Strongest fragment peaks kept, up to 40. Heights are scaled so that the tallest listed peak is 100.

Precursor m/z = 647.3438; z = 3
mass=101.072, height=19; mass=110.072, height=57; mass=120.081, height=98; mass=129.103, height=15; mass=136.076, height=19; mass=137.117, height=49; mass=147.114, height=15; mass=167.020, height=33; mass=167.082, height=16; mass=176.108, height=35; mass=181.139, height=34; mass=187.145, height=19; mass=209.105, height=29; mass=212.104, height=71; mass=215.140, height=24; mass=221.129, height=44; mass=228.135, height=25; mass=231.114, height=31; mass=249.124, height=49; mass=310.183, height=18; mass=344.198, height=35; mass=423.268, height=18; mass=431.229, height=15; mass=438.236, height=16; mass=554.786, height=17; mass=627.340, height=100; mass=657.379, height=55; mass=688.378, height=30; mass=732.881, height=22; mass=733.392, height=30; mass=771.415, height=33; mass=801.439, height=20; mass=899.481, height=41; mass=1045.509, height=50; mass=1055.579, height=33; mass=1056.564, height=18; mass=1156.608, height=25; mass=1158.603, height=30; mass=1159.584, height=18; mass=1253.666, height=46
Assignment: FTLNPNPTGVQNPHIER[+6.0201] [0.99]
Formula: C79[13C]6H132N26O26
Monoisotopic mass: 1939.0007 Da
Precursor mass error: +4.5 ppm
Share of listed intensity explained: 66%
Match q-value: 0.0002
Protein match: Dual specificity mitogen-activated protein kinase kinase 4 (MAP2K4, P45985)
Residues whose order the peaks leave open: F1-T2, L3-N4, P5-N6, G9-V10, P13-H14
Annotation:
101.072 immonium Q
110.072 immonium H
120.081 immonium F
181.139 y1
187.145 int(TL-CO)
212.104 int(NP)
215.140 int(TL)
221.129 a2
228.135 int(LN)
231.114 b2-H2O
249.124 b2
310.183 y2
344.198 b3-H2O
423.268 y3
627.340 y11++
657.379 y5
732.881 y13++
771.415 y6
899.481 y7
1055.579 y9
1156.608 y10
1253.666 y11

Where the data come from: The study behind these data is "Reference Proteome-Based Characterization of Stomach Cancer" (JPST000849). The sample under study is from Homo sapiens. Recorded for this sample: strain: SNU-16; material: cells; health: stomach cancer; fraction: fraction 6. Digestion protease: trypsin. MS/MS on Q Exactive, fragmentation by HCD.